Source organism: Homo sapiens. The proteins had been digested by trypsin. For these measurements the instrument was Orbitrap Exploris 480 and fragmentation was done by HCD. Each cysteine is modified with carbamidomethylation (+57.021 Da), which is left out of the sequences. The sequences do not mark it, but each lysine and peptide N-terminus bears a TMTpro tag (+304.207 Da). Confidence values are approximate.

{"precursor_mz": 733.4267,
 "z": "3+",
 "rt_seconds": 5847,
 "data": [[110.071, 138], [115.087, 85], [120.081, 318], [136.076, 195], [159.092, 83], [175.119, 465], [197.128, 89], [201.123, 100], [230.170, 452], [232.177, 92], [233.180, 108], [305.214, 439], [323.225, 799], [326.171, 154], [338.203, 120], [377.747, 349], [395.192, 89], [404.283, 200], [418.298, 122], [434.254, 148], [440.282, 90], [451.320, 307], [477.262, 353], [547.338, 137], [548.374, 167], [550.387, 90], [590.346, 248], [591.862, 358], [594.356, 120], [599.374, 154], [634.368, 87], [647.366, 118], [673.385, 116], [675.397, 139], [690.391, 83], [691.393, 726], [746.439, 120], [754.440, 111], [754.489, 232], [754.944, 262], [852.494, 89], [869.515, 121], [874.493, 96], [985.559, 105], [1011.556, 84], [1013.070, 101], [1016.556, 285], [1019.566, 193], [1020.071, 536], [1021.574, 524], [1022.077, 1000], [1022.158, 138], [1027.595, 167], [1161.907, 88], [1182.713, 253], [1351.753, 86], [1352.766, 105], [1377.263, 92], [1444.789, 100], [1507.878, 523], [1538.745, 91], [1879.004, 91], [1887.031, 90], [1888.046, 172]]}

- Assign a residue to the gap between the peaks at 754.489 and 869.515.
  It works out to 115.026, which fits aspartate (D) (residue mass 115.027).

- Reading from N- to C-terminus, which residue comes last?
  Arginine [R].

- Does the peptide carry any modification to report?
  No, nothing to report.

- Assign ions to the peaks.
  - y1, 175.119
- y3, 754.489
- y3++, 377.747
- y4, 869.515
- y7, 1182.713
- y7++, 591.862
- y10, 1507.878
- y10++, 754.440
- b2, 477.262
- b3, 590.346
- b4, 691.393
- b7, 1016.556
- b11, 1444.789
- y4-NH3, 852.494
- b4-H2O, 673.385
- int. PLD, 326.171
- imm(F), 120.081
- tag ion, 305.214

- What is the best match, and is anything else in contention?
  GDLTPLDSLIDFKR
Certainty: almost certain, 99%

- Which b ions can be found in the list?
  b2, b3, b4, b7 and b11.

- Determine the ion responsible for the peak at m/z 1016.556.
  m/z 1016.556, ion b7, the first 7 residues (GDLTPLD), charge 1+.